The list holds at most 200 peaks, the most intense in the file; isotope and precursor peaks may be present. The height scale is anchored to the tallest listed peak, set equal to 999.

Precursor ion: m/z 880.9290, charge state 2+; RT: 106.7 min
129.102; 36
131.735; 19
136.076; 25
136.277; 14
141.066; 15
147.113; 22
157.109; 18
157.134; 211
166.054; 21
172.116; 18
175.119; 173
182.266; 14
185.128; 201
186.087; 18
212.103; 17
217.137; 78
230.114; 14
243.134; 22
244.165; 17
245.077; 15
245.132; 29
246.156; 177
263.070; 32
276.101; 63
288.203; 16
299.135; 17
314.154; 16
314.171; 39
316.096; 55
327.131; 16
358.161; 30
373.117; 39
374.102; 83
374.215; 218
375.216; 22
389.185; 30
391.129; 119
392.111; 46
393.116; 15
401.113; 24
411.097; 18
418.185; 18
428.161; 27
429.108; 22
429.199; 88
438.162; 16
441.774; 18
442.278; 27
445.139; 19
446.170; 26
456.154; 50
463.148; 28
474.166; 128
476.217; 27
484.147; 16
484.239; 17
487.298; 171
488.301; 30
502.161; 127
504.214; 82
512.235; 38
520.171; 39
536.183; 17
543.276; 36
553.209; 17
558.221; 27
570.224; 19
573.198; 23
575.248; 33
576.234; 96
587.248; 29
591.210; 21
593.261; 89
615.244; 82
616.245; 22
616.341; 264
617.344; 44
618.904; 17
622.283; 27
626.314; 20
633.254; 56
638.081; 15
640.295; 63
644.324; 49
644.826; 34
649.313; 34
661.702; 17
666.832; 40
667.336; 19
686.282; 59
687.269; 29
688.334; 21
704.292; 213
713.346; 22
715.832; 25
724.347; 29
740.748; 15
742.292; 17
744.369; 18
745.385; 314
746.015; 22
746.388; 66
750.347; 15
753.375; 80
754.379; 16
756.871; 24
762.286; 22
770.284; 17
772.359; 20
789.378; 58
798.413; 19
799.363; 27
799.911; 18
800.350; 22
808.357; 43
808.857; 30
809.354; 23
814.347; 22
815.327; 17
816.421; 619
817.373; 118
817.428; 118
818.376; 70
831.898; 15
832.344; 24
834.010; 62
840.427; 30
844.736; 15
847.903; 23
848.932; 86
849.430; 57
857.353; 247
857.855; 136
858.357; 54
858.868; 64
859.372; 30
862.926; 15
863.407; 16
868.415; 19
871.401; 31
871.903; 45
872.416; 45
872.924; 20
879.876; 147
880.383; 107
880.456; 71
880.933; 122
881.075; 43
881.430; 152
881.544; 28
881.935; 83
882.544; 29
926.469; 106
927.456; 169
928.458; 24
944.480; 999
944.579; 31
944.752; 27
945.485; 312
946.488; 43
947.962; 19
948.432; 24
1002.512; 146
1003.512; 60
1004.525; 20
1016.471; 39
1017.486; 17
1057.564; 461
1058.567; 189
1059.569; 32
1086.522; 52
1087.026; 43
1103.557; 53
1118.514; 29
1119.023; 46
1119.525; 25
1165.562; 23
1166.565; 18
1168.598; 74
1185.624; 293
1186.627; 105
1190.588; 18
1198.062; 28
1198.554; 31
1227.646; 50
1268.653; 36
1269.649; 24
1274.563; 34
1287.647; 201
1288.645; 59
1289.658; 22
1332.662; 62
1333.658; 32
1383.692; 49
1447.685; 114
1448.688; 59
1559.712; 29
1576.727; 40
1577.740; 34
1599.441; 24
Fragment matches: 157.109 is y1-H2O, 157.134 is a2, 175.119 is y1, 185.128 is b2, 243.134 is int(LE), 245.077 is int(ED), 246.156 is y2, 263.070 is int(DM(ox)), 276.101 is int(M(ox)Q), 314.171 is b3, 358.161 is int(LED), 374.102 is int(EDM(ox)-H2O), 374.215 is y3, 375.216 is y3 M+1, 389.185 is int(M(ox)QI), 391.129 is int(DM(ox)Q), 392.111 is int(EDM(ox)), 393.116 is int(EDM(ox)) M+1, 429.199 is b4, 487.298 is y4, 488.301 is y4 M+1, 504.214 is int(DM(ox)QI), 512.235 is b5-CH4SO, 520.171 is int(EDM(ox)Q), 558.221 is b5-H2O, 576.234 is b5, 616.341 is y5, 617.344 is y5 M+1, 640.295 is b6-CH4SO, 666.832 is y11++, 667.336 is y11++ M+1, 686.282 is b6-H2O, 687.269 is b6-NH3, 704.292 is b6, 715.832 is y12-NH3++, 724.347 is y12++, 745.385 is y6, 746.388 is y6 M+1, 753.375 is b7-CH4SO, 754.379 is b7-CH4SO M+1, 789.378 is a7, 798.413 is y7-H2O, 799.363 is b7-H2O, 800.350 is b7-NH3, 816.421 is y7, 817.373 is b7, 817.428 is y7 M+1, 818.376 is b7 M+1, 848.932 is p-CH4SO++, 849.430 is p-CH4SO++ M+1, 872.416 is p-NH3++, 872.924 is p-NH3++ M+1, 880.933 is p++, 881.430 is b8-CH4SO, 926.469 is y8-H2O, 927.456 is y8-NH3, 928.458 is y8-NH3 M+1, 944.480 is y8, 945.485 is y8 M+1, 946.488 is y8 M+2, 1016.471 is b9, 1057.564 is y9, 1058.567 is y9 M+1, 1059.569 is y9 M+2, 1168.598 is y10-NH3, 1185.624 is y10, 1186.627 is y10 M+1, 1268.653 is y11-CH4SO, 1269.649 is y11-CH4SO M+1, 1274.563 is b11, 1332.662 is y11, 1333.658 is y11 M+1, 1383.692 is y12-CH4SO, 1447.685 is y12, 1448.688 is y12 M+1, 1559.712 is y13-NH3, 1576.727 is y13, 1577.740 is y13 M+1
Putative IDs:
- ALEDM(ox)QIQAEELQAR - 99%
Modified residues: oxidation on M5; Theoretical neutral mass: 1759.8411 Da; Cleavages seen: 13 of 14; Source protein: Structural maintenance of chromosomes protein (glu, Q9U6I2); Residues the ladder does not order: A1-L2

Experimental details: The sample was prepared from Drosophila melanogaster. Proteins were subjected to digestion with trypsin. Mass spectrometer: Q Exactive Plus. Fragmentation method: HCD.